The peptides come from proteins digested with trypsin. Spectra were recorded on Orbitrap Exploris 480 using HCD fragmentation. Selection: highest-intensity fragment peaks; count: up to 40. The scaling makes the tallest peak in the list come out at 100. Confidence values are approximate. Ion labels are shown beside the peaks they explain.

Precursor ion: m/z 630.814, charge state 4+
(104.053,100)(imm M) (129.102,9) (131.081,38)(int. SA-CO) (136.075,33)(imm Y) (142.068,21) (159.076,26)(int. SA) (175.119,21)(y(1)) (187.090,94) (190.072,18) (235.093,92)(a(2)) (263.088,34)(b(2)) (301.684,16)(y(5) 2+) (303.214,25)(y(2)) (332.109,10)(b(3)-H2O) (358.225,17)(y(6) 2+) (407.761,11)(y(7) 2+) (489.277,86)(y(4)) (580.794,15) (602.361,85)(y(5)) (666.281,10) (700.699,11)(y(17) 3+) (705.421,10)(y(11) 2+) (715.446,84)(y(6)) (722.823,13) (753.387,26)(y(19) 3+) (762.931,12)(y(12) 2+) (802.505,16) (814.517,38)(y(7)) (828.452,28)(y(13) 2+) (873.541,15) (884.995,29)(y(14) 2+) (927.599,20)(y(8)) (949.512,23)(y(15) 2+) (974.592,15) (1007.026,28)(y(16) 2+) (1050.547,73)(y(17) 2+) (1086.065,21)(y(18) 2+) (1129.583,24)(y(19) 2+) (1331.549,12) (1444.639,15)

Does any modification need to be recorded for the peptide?
Nope.

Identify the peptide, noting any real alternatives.
MMSASDELMDRYYLVLLGEKR (almost certain)

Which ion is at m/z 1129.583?
The peak at m/z 1129.583 is y(19) 2+: the last 19 residues (SASDELMDRYYLVLLGEKR), charge 2+.